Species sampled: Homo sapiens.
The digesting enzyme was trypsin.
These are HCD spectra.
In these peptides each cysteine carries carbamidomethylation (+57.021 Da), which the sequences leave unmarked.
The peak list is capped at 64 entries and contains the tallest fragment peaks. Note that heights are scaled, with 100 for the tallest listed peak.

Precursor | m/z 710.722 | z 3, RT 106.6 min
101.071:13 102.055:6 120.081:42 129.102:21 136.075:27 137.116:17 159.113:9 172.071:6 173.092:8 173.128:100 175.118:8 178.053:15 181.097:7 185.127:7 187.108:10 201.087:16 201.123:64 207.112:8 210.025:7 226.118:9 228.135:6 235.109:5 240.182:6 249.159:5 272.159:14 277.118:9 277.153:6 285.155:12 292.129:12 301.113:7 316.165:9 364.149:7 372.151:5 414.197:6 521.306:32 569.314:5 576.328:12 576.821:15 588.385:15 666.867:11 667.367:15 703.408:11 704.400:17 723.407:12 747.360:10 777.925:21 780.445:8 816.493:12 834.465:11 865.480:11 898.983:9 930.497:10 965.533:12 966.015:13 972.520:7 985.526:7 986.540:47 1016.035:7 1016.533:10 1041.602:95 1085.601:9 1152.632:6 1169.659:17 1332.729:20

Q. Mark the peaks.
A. 101.071: Imm-Q, 102.055: Imm-E, 136.075: Imm-Y, 172.071: GN internal, 173.092: AE-CO internal, 173.128: a(2), 175.118: y(1), 185.127: LA internal, 201.087: AE internal, 201.123: b(2), 226.118: QP internal, 228.135: NL internal, 249.159: LY-CO internal, 272.159: b(3), 277.153: LY internal, 285.155: GNL internal, 292.129: YQ internal, 301.113: EGN internal, 372.151: AEGN internal, 414.197: EGNL internal, 521.306: y(9)^2+, 576.328: y(10)-H2O^2+, 576.821: y(10)-NH3^2+, 588.385: y(5), 666.867: y(11)^2+, 667.367: y(11)^2+ M+1, 703.408: y(6), 723.407: y(12)^2+, 816.493: y(7), 865.480: y(15)^2+, 1041.602: y(9), 1152.632: y(10)-NH3, 1169.659: y(10), 1332.729: y(11)

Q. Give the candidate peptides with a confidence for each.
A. SLAEGNLLYQPQLDTLKAR
Posterior probability: 99%

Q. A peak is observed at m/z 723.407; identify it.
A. mz=723.407; ion=y(12)^2+; description=the last 12 residues (LYQPQLDTLKAR), charge 2+

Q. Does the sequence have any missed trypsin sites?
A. 1, C-terminal to K17.